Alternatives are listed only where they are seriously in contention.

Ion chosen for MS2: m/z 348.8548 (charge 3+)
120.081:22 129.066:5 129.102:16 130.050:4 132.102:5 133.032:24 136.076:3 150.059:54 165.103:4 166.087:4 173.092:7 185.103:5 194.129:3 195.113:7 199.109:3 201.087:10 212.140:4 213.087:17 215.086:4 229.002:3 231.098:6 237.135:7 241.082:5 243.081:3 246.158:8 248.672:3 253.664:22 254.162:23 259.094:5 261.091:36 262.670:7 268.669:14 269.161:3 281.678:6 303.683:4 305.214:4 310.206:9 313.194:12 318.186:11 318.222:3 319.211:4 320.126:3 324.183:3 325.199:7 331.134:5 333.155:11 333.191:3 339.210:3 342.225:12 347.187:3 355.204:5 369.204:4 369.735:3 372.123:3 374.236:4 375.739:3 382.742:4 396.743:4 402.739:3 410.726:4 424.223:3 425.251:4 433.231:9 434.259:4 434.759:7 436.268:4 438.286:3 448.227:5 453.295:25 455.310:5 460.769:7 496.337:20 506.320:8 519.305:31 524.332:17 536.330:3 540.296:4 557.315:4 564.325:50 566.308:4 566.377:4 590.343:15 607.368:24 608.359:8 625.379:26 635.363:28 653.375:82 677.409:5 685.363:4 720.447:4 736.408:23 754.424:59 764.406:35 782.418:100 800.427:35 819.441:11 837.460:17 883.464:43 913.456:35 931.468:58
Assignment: PRAKAEEML
Confidence: 99%
Modified residues: none
Theoretical neutral mass: 1043.5434 Da
Mass error: -0.8 ppm
Matched intensity: 40%
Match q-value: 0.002
Neutral mass: 1043.543 Da
Order taken from the database: P1-R2
Fragment annotation:
782.418	b7
653.375	b6
754.424	a7
913.456	b8
764.406	b7-H2O
635.363	b6-H2O
625.379	a6
453.295	b4
254.162	b2
253.664	b5-H2O²⁺
496.337	a5
524.332	b5
318.186	b6-H2O²⁺
506.320	b5-H2O
262.670	b5²⁺
237.135	b2-NH3
325.199	b3
132.102	y1
448.227	b8-H2O²⁺
436.268	b4-NH3

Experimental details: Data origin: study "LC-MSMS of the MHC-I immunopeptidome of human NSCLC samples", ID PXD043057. The analysed material came from Homo sapiens. Experimental condition: material: lung tumor tissue; clinical group: non-small cell lung carcinoma; extract: MHC class I immunoprecipitation (W6/32), eluted peptides. No digest: the peptides were measured without adding a protease. Instrument: orbitrap.